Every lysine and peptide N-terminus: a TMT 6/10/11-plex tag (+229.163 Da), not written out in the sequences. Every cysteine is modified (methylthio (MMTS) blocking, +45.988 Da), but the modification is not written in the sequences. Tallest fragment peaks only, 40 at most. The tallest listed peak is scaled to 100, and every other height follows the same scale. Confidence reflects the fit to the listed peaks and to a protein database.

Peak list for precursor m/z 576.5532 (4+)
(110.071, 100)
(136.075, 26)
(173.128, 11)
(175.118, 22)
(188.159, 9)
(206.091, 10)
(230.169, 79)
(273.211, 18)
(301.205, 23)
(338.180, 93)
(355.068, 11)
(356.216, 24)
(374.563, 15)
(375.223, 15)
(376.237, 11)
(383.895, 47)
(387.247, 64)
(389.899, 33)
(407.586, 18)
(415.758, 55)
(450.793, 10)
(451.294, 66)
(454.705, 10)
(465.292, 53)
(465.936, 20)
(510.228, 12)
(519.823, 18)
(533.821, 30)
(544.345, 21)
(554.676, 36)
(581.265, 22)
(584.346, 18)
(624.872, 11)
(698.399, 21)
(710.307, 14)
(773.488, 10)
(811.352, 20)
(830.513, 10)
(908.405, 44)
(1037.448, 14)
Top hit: KADGVHTVEPTEAGDYR (high)
Formula: C94[13C]8H161N25[15N]2O33; Calculated mass: 2302.1959 Da; Precursor mass error: -5.3 ppm; Matched intensity: 70%; Measured neutral mass: 2302.184 Da; Residues whose order the peaks leave open: K1-D3, G14-D15
Fragment ions: {"110.071": "immonium H", "136.075": "immonium Y", "175.118": "y(1)", "230.169": "whole tag", "338.180": "y(2)", "356.216": "b(6)^3+", "387.247": "b(3)^2+", "389.899": "b(7)^3+", "415.758": "b(4)^2+", "454.705": "y(8)^2+", "465.292": "b(5)^2+", "465.936": "b(9)^3+", "510.228": "y(4)", "533.821": "b(6)^2+", "581.265": "y(5)", "584.346": "b(7)^2+", "624.872": "b(8)-H2O^2+", "698.399": "b(9)^2+", "710.307": "y(6)", "773.488": "b(3)", "811.352": "y(7)", "830.513": "b(4)", "908.405": "y(8)", "1037.448": "y(9)"}

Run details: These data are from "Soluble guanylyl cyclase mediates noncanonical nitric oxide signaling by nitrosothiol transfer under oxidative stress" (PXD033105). The study covers Mus musculus and Rattus norvegicus. Peptides were generated by digestion with trypsin. Measured on Q Exactive HF.